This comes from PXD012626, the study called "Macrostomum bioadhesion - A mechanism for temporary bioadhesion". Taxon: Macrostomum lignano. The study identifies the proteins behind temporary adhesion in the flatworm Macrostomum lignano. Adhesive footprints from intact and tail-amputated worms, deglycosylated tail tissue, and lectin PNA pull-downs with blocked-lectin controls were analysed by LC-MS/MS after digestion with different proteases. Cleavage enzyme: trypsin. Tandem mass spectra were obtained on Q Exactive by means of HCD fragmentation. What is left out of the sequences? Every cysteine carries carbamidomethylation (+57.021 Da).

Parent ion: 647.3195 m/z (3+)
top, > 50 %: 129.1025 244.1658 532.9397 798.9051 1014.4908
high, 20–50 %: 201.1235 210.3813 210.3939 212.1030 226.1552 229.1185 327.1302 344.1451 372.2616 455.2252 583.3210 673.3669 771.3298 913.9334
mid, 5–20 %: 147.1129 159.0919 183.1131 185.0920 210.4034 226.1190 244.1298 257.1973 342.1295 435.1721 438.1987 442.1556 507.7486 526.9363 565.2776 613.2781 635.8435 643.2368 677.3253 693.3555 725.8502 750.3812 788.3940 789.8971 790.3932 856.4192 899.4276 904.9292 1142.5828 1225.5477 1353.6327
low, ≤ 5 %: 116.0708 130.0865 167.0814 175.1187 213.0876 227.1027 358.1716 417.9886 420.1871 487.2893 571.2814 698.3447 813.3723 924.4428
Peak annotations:
* 147.1129 = y1
* 244.1658 = y2
* 372.2616 = y3
* 487.2893 = y4
* 673.3669 = y5
* 788.3940 = y6
* 1014.4908 = y8
* 507.7486 = y8²⁺
* 1142.5828 = y9
* 635.8435 = y10²⁺
* 693.3555 = y11²⁺
* 750.3812 = y12²⁺
* 798.9051 = y13²⁺
* 532.9397 = y13³⁺
* 856.4192 = y14²⁺
* 571.2814 = y14³⁺
* 913.9334 = y15²⁺
* 229.1185 = b2
* 344.1451 = b3
* 129.1025 = y1-H2O
* 130.0865 = y1-NH3
* 226.1552 = y2-H2O
* 899.4276 = y7-H2O
* 789.8971 = y13-H2O²⁺
* 790.3932 = y13-NH3²⁺
* 904.9292 = y15-H2O²⁺
* 201.1235 = a2
* 185.0920 = internal DP-CO
* 212.1030 = internal PN
* 213.0876 = internal DP
* 227.1027 = internal PE
* 244.1298 = internal DK
* 257.1973 = internal KK
* 327.1302 = internal DPN
* 342.1295 = internal PED
* 358.1716 = internal NDK
* 442.1556 = internal DDPN
* 455.2252 = internal PNDK
* 583.3210 = internal PNDKK
* 643.2368 = internal PEDWD
* 771.3298 = internal PEDWDK
* 159.0919 = imm. W
Sequences that fit: {"IDDPNDKKPEDWDKPK": "confident, 99%"}
Chemical formula: C85H130N22O30 | Monoisotopic mass: 1938.9323 Da | Precursor mass error: +2.2 ppm | Share of listed intensity explained: 82% | Bonds covered: 14 of 15 | Measured neutral mass: 1938.937 Da | Order not shown by the fragments: P9-E10